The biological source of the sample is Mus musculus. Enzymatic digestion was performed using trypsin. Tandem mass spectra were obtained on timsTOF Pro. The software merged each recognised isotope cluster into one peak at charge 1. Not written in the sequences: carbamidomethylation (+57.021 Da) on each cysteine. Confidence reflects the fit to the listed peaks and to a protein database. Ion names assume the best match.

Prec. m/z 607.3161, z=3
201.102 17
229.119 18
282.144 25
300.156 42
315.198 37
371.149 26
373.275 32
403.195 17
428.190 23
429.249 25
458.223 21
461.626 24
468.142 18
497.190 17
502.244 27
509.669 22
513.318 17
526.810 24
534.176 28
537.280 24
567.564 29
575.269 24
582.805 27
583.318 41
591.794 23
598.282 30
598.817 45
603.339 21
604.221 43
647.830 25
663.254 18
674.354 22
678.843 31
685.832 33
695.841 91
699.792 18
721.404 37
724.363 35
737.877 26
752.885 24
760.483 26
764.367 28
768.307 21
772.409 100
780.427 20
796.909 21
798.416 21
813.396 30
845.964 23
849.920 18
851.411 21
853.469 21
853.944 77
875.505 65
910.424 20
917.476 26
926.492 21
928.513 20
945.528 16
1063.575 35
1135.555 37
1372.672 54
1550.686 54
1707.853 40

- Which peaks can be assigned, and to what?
  373.275 y3; 760.483 y6; 875.505 y7; 1063.575 y9; 582.805 y10^2+; 853.944 y15^2+; 229.119 b2; 300.156 b3; 695.841 y12-NH3^2+; 282.144 b3-H2O; 458.223 int. LQDT

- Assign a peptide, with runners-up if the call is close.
  LDALQDTGMN(+0.98)HHLLLK, secure, 99%

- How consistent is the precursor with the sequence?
  The calculated m/z is 607.3172, so the error is -1.8 ppm.